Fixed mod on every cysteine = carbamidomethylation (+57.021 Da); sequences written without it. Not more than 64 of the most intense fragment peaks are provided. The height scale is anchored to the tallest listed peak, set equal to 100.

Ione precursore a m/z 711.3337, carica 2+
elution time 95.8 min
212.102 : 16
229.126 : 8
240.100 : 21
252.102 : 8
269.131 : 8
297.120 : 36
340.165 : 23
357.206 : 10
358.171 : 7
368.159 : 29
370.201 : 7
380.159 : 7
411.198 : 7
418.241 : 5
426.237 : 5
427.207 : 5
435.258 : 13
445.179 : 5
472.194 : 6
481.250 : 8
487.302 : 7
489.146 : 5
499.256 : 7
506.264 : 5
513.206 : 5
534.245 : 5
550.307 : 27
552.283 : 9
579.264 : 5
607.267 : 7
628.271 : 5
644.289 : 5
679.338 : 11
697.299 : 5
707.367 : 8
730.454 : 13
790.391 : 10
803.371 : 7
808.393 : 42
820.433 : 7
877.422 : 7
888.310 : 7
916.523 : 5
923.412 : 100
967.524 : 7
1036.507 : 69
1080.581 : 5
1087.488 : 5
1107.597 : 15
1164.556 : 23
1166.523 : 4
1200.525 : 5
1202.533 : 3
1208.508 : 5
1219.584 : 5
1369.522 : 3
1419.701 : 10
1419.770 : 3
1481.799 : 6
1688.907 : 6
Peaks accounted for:
mz,ion
550.307,y4
679.338,y5 +E
808.393,y6 +E
923.412,y7 +D
1036.507,y8 +L
1164.556,y10 +GA
499.256,b6
418.241,y3-NH3
790.391,y6-H2O
240.100,b3-H2O
297.120,b4-H2O
368.159,b5-H2O
481.250,b6-H2O
Peptide call: EGAGALDEEDFIR
Conf.: 0.99
Chemical formula: C60H92N16O24
Monoisotopic mass: 1420.6470 Da
Precursor mass error: +4.1 ppm
Share of listed intensity explained: 54%
Cleavages seen: 6 of 12

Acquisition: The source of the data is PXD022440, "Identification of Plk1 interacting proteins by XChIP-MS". Sample: Xenopus laevis. Experimental condition: material: chromatin immunoprecipitate from sperm nuclei replicated in egg extract; extract: formaldehyde cross-linked chromatin immunoprecipitation, in-gel tryptic digest. The proteins were cleaved with trypsin. The experiment used TripleTOF 4600 as its mass spectrometer.